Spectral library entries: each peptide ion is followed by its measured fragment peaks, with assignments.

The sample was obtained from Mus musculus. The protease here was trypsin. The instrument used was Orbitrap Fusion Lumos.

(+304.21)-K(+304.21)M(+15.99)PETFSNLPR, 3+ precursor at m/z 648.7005
110.071 16
136.075 8
175.118 15 y1
230.170 33
255.145 16 y2-NH3
272.171 11 y2
276.216 7
305.214 24 whole tag
323.224 14
388.288 14
434.256 27
451.319 28
533.324 14
561.335 7
564.403 13
604.360 13
693.445 7
709.520 12 a1
733.402 40 y6
737.515 10 b1
755.413 9
764.482 9
834.445 15 y7
846.486 14
863.550 8
1017.497 7
1058.524 10
1060.538 47 y9
1136.662 12
1141.678 69
1143.575 27 y10-CH4SO
1494.799 10
1495.838 7 b8-CH4SO
1551.819 24
1559.812 17
1562.818 13
1568.839 95
1597.839 10
1723.961 100
1880.084 16
Probability correct: 0.99